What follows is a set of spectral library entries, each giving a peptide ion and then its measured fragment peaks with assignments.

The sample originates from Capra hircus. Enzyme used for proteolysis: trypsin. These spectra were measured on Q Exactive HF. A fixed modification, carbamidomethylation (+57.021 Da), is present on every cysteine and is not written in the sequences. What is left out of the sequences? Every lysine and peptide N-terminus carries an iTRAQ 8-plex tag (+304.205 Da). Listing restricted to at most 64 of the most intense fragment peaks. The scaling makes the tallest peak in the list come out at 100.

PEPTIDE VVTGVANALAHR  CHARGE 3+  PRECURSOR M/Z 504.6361
- 110.07 24 = imm. H
- 129.10 9 = GV-CO internal
- 139.09 12
- 141.07 6
- 141.09 9
- 145.10 9
- 147.11 14
- 149.12 14
- 153.11 20
- 157.10 9 = GV internal
- 158.09 9 = y1-NH3
- 175.12 32 = y1
- 183.11 7
- 185.17 7
- 186.09 10 = AN internal
- 188.12 7
- 190.13 7
- 201.18 11
- 203.18 8
- 209.10 10 = AH internal
- 216.11 5
- 218.12 14
- 219.19 8
- 221.20 8
- 227.41 12
- 252.14 6
- 257.12 6 = ANA internal
- 258.15 5 = VTG internal
- 281.19 7
- 293.69 16
- 295.15 12 = y2-NH3
- 305.21 21
- 312.18 10 = y2
- 317.19 9
- 322.20 17
- 325.19 4
- 366.19 7 = y3-NH3
- 376.28 13 = a1
- 383.22 28 = y3
- 404.28 100 = b1
- 451.32 15
- 496.30 31 = y4
- 550.31 6 = y5-NH3
- 561.37 5
- 562.35 12
- 567.34 15 = y5
- 579.38 12
- 586.38 9 = b3-H2O
- 604.39 6 = b3
- 643.40 10 = b4-H2O
- 661.41 55 = b4
- 664.35 7 = y6-NH3
- 681.38 31 = y6
- 692.46 6
- 732.49 5 = a5
- 735.39 11 = y7-NH3
- 752.41 36 = y7
- 760.48 11 = b5
- 763.39 6
- 831.52 4 = b6
- 851.49 5 = y8
- 891.47 5 = y9-NH3
- 908.50 8 = y9
- 1009.55 6 = y10
How sure: 99%

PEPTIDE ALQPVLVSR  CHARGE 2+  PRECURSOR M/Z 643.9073
- 101.07 16 = imm. Q
- 102.06 9
- 110.07 36
- 112.09 9 = imm. R-NH3
- 126.06 10
- 136.08 15
- 139.09 10
- 141.09 12
- 143.10 10
- 145.10 20
- 147.11 19
- 157.10 16
- 158.09 11 = y1-NH3
- 159.10 15
- 163.11 11
- 165.12 8
- 167.09 36
- 169.13 15
- 171.08 12
- 175.12 35 = y1
- 185.09 11
- 197.13 26
- 201.18 49
- 203.18 32
- 205.19 10
- 219.19 17
- 221.19 13
- 242.15 8
- 245.13 16 = y2-NH3
- 262.15 10 = y2
- 304.22 10
- 305.21 15
- 309.20 12
- 310.21 31 = PVL internal
- 348.25 11 = a1
- 376.25 66 = b1
- 393.25 9
- 409.28 8 = PVLV internal
- 418.29 10
- 451.31 13
- 474.30 9 = y4
- 489.33 25 = b2
- 498.23 11
- 578.33 12
- 617.39 37 = b3
- 653.40 12 = y6-NH3
- 670.42 62 = y6
- 677.39 16
- 763.35 22
- 798.49 24 = y7
- 813.52 12 = b5
- 876.44 10
- 911.57 40 = y8
- 965.56 8
- 982.61 100
- 1005.48 10
- 1068.63 11
- 1092.50 18
- 1126.69 9
- 1138.69 8
- 1140.70 22
- 1144.70 22
- 1146.72 9
- 1189.56 11
How sure: 99%